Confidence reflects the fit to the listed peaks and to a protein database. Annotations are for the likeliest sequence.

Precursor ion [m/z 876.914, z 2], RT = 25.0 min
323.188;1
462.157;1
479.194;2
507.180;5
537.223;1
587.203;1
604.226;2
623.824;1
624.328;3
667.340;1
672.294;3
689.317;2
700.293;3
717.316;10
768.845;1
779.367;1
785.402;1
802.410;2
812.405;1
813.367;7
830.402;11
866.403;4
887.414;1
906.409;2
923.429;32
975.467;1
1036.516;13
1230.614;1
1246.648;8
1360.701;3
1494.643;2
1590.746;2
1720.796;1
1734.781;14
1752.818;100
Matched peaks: 1752.818: p, 923.429: y(8), 1036.516: y(9), 830.402: b(7), 717.316: b(6), 1246.648: y(11), 813.367: b(7)-NH3, 507.180: b(4), 866.403: y(7), 700.293: b(6)-NH3, 1360.701: y(12), 906.409: y(8)-NH3, 802.410: a(7), 689.317: a(6), 604.226: b(5), 623.824: y(11)++, 887.414: b(8), 779.367: y(6), 812.405: b(7)-H2O, 587.203: b(5)-NH3
Peptide: YDNNPIIGSNTNQFR (prob. 99%)
Modified residues: none; Formula: C75H113N23O26; Theoretical neutral mass: 1751.8227 Da; Backbone bonds with an ion: 7 of 14; Protein match: Glycoside hydrolase family 32 protein (PDIGIT_LOCUS13780, A0A9W4URN3); Location: 169-183; Taxon: Periconia digitata; Observed mass: 1751.813 Da

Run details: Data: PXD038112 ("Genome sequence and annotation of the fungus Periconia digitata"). Material from Periconia digitata was analysed. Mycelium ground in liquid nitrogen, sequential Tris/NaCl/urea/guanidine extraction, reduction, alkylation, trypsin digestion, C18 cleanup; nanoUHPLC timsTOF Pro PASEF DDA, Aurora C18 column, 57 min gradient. The sample: strain: Y3 (CNCM I-4278); material: mycelium. Enzyme used for proteolysis: trypsin. The measurements were made on timsTOF Pro.